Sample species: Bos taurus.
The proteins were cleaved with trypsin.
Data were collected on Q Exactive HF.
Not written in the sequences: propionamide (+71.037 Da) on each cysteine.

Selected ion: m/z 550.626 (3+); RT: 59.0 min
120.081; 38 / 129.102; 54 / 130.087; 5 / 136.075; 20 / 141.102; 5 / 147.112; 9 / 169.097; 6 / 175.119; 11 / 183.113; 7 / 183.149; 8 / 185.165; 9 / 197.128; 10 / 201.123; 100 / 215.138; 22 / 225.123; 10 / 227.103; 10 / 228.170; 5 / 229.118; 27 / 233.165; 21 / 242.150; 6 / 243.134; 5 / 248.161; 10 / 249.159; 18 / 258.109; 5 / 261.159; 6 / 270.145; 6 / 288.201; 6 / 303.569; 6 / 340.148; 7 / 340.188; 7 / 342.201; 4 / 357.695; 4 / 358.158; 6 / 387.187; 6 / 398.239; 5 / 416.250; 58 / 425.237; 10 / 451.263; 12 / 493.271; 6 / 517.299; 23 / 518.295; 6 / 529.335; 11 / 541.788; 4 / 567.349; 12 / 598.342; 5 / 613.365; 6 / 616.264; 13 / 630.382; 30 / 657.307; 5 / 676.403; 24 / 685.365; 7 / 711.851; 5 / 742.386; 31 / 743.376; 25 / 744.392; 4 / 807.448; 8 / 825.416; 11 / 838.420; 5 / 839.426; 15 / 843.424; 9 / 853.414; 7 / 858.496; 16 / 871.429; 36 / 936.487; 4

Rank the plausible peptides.
KVPELM(ox)EMFLPATK
Match confidence: 0.99
Could also be: -

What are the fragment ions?
- immonium F, 120.081
- y1-H2O, 129.102
- y1-NH3, 130.087
- y1, 147.112
- b2, 228.170
- y2, 248.161
- int PAT, 270.145
- int PEL, 340.188
- b6²⁺, 357.695
- y4-H2O, 398.239
- y4, 416.250
- y5, 529.335
- b5, 567.349
- int PELM(ox)E, 616.264
- y6, 676.403
- y12²⁺, 711.851
- b13-H2O²⁺, 743.376
- y7, 807.448
- b7-H2O, 825.416
- b7, 843.424
- y8, 936.487
Looks chimeric with: DLEGSFYLR/2 at m/z 550.27, with y1 175.119, b2 229.118, y2 288.201, b3 358.158, y3 451.263, y5 685.365, y6 742.386, y7 871.429